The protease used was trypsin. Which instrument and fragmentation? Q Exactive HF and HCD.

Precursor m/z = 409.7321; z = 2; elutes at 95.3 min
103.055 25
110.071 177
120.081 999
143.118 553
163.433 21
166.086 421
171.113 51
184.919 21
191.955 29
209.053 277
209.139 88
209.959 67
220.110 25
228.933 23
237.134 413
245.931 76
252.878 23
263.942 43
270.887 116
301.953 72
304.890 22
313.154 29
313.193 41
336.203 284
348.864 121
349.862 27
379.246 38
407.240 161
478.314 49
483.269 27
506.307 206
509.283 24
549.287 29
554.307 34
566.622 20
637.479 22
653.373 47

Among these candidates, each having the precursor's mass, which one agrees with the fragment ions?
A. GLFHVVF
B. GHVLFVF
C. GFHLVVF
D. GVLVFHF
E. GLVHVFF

E

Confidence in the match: fairly high
Assignments:
mz,ion
110.07,H immonium
120.08,F immonium
143.12,a_2
166.09,y_1
171.11,b_2
209.14,internal VH-CO
237.13,internal VH
313.15,y_2
336.20,internal VHV
379.25,a_4
407.24,b_4
478.31,a_5
483.27,internal VHVF
506.31,b_5
549.29,y_4
653.37,b_6